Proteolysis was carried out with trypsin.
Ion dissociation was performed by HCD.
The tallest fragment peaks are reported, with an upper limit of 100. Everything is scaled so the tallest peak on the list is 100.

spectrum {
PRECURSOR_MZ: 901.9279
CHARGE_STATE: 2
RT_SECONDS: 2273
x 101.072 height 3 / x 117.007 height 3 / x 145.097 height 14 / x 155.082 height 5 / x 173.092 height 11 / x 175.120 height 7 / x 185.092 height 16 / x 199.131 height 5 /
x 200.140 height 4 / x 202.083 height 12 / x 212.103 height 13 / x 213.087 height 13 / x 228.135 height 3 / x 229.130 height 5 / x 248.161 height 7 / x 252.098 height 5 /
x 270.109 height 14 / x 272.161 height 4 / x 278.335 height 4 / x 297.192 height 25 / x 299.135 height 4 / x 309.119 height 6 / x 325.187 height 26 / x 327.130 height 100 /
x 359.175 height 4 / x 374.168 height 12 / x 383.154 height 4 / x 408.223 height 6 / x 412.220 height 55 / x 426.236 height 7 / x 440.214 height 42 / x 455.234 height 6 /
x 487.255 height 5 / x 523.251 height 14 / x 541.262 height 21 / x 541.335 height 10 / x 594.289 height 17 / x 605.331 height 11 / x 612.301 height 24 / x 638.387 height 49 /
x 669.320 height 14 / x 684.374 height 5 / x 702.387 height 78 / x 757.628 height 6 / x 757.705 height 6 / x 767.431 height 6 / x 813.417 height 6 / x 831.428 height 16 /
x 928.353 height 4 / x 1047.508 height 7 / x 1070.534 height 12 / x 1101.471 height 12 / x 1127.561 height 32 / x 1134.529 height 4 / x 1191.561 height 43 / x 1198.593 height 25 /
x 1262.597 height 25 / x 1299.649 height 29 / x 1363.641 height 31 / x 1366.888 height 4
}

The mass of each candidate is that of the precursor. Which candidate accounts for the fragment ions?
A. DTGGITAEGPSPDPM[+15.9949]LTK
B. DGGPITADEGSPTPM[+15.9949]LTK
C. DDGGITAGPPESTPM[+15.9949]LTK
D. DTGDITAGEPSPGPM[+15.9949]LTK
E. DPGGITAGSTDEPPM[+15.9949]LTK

The answer is E, DPGGITAGSTDEPPM[+15.9949]LTK.

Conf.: firm, 99%
Peak identities: 248.161: y2, 605.331: y5, 702.387: y6, 831.428: y7, 1047.508: y9, 1134.529: y10, 1191.561: y11, 1262.597: y12, 1363.641: y13, 213.087: b2, 270.109: b3, 327.130: b4, 440.214: b5, 541.262: b6, 612.301: b7, 669.320: b8, 1101.471: b12, 541.335: y5-CH4SO, 638.387: y6-CH4SO, 684.374: y6-H2O, 767.431: y7-CH4SO, 813.417: y7-H2O, 1070.534: y10-CH4SO, 1127.561: y11-CH4SO, 1198.593: y12-CH4SO, 1299.649: y13-CH4SO, 252.098: b3-H2O, 309.119: b4-H2O, 523.251: b6-H2O, 594.289: b7-H2O, 185.092: a2, 299.135: a4, 412.220: a5, 145.097: internal TA-CO, 155.082: internal PG, 173.092: internal TA, 212.103: internal PGG, 228.135: internal GGI, 272.161: internal GIT, 325.187: internal PGGI, 426.236: internal PGGIT, 455.234: internal PPM[+15.9949]L